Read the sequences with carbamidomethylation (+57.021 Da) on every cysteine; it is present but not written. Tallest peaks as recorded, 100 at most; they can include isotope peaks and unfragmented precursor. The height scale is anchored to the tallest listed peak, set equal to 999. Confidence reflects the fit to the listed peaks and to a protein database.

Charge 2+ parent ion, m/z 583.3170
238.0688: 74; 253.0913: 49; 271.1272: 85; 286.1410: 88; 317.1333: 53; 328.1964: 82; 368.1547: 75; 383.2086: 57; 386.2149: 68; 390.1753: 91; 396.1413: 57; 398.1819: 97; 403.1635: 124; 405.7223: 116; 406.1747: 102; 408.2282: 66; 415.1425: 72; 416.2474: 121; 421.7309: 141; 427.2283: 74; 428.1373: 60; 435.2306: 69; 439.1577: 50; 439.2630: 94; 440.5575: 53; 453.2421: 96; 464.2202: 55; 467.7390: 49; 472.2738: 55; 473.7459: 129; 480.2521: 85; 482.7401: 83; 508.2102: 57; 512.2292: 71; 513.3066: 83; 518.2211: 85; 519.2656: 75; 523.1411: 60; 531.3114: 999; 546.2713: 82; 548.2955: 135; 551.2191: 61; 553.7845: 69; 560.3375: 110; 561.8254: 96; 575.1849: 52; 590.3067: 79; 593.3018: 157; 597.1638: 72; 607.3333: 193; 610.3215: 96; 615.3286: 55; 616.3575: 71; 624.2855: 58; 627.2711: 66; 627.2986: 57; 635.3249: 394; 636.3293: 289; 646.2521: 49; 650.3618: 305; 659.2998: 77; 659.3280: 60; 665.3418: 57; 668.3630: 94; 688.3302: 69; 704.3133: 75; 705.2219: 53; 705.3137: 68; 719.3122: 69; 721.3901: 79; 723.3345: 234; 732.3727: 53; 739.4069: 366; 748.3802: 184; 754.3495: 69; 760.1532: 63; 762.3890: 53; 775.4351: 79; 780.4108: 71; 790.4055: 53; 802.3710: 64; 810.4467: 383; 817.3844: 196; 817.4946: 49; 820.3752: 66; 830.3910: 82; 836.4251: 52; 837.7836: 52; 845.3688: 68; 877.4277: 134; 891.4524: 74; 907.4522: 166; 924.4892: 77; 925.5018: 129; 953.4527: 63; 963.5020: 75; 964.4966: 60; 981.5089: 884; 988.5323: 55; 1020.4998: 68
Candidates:
1. ALGNAAHPSSIK 0.99
Theoretical neutral mass: 1164.6251 Da | Mass error: -4.9 ppm | Intensity explained: 45% | Measured neutral mass: 1164.619 Da | Order not fixed by the main ion series: A1-L2, S9-K12
Labelled peaks: y8++ 405.7223, y4-H2O 416.2474, b5 427.2283, b6-H2O 480.2521, y10-NH3++ 482.7401, y5-H2O 513.3066, y5 531.3114, a7 607.3333, b7 635.3249, b7 M+1 636.3293, y6-H2O 650.3618, y6 668.3630, y7-H2O 721.3901, b8 732.3727, y7 739.4069, b9-NH3 802.3710, y8 810.4467, y9-NH3 907.4522, y9 924.4892, y10-H2O 963.5020, y10-H2O M+1 964.4966, y10 981.5089

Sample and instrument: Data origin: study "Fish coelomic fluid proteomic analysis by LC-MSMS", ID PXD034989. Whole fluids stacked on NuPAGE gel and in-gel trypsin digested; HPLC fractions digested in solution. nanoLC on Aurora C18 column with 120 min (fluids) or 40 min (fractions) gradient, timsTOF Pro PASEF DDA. The proteins had been digested by trypsin. Measured on timsTOF Pro.